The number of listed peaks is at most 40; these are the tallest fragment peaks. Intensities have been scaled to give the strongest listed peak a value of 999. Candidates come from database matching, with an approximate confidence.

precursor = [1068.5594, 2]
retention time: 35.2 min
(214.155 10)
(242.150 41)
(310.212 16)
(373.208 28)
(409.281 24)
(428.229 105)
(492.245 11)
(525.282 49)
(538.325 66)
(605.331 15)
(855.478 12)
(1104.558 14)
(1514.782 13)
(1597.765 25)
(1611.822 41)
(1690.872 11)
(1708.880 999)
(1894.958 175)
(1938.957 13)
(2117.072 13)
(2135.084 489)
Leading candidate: (+57.02)-IAWPPPAELGGSGSALEEGIK, probability 0.35
Neutral mass: 2135.104 Da
Ions assigned:
(214.155 10) "a2"
(242.150 41) "b2"
(310.212 16) "?"
(373.208 28) "?"
(409.281 24) "?"
(428.229 105) "b3"
(492.245 11) "int. PPPAE"
(525.282 49) "b4"
(538.325 66) "?"
(605.331 15) "int. PPPAEL"
(855.478 12) "?"
(1104.558 14) "y12"
(1514.782 13) "y16"
(1597.765 25) "?"
(1611.822 41) "y17"
(1690.872 11) "?"
(1708.880 999) "y18"
(1894.958 175) "y19"
(1938.957 13) "?"
(2117.072 13) "?"
(2135.084 489) "?"

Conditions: Sample organism: Mus musculus. Experimental condition: material: bone marrow myeloma cells; treatment: immunoprecipitation with anti-YBX1 antibody; extract: YBX1 immunoprecipitate, in-gel trypsin digest. Protease for the digest: trypsin. Fragmentation was carried out by CID, with Q Exactive HF as the instrument.